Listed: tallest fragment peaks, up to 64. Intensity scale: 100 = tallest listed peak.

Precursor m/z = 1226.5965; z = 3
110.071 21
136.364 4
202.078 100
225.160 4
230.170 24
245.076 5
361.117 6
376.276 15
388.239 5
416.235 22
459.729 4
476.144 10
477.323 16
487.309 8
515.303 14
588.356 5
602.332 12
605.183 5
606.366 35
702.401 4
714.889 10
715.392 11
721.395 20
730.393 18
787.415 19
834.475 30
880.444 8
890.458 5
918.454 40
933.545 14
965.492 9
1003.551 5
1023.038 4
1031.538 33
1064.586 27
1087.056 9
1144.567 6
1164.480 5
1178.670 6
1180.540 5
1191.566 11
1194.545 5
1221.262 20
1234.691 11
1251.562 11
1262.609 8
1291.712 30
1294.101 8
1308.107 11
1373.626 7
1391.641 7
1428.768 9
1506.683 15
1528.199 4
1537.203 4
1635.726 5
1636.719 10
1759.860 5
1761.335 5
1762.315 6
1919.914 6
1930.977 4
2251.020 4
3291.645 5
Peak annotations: 110.071 Imm-H; 230.170 tag ion; 245.076 int. ED; 361.117 int. C(+57.02)AE; 376.276 y1; 388.239 a2; 416.235 b2; 476.144 int. C(+57.02)AED; 477.323 y2; 487.309 a3; 515.303 b3; 588.356 y3-H2O; 602.332 b4; 606.366 y3; 702.401 a5; 714.889 y11²⁺; 715.392 y11²⁺ iso1; 721.395 y4; 730.393 b5; 787.415 b6; 834.475 y5; 880.444 y14²⁺; 890.458 a7; 918.454 b7; 933.545 y6; 965.492 y16²⁺; 1031.538 b8; 1064.586 y7; 1191.566 b9; 1234.691 y9; 1262.609 b10; 1291.712 y10; 1373.626 b11-H2O; 1391.641 b11; 1428.768 y11; 1506.683 b12; 1528.199 b27-NH3²⁺; 1635.726 b13; 1636.719 b13 iso1; 1759.860 y14
Putative peptide: (+229.16)-GEVSQGMIC(+57.02)AEDELGLSEDHGGIMVLDETK(+229.16), very high, 99%
Modified residues: a TMT 6/10/11-plex tag on the N-terminus, carbamidomethylation on C9 and a TMT 6/10/11-plex tag on K30
Molecular formula: C148[13C]8H255N37[15N]2O56S3
Calculated mass: 3676.7676 Da
Precursor error: +0.0 ppm
Matched intensity: 70%
Backbone bonds with an ion: 24 of 29
Protein match: Phenylalanine--tRNA ligase beta subunit (pheT, A0AAD1DVN0)
Protein positions: 119-148
Precursor neutral mass: 3676.768 Da
Order taken from the database: G1-E2, G15-L16, S17-D19, G22-I23

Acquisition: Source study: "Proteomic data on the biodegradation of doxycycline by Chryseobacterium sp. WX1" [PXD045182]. The sample material stems from Chryseobacterium sp. P567. Sample details: strain: WX1; material: cells; time: 24 h; medium: doxycycline degradation medium. The peptides come from proteins digested with trypsin. The spectra come from Orbitrap Exploris 480, and fragmentation was by HCD.